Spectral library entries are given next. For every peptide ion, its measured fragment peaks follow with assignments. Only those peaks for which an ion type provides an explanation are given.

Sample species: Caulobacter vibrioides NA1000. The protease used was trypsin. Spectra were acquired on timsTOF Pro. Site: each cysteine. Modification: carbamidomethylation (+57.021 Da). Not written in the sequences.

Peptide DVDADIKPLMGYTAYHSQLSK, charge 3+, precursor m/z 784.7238
187.104 5 a2
302.099 10 internal DAD
330.130 6 b3
350.189 4 y6 2+
422.718 5 y7-H2O 2+
431.725 6 y7 2+
516.193 13 b5
517.766 12 y9 2+
562.320 9 y5
590.294 5 y10-H2O 2+
627.814 5 y11 2+
699.376 13 y6
749.871 6 y13 2+
862.443 21 y7
933.485 11 y8
939.439 5 b17 2+
1034.537 5 y9
1081.517 4 b10-NH3
1155.578 4 b11
1595.784 25 y14
2023.018 17 y18
2138.051 37 y19
2352.155 100 prec
Chance of being right: 99%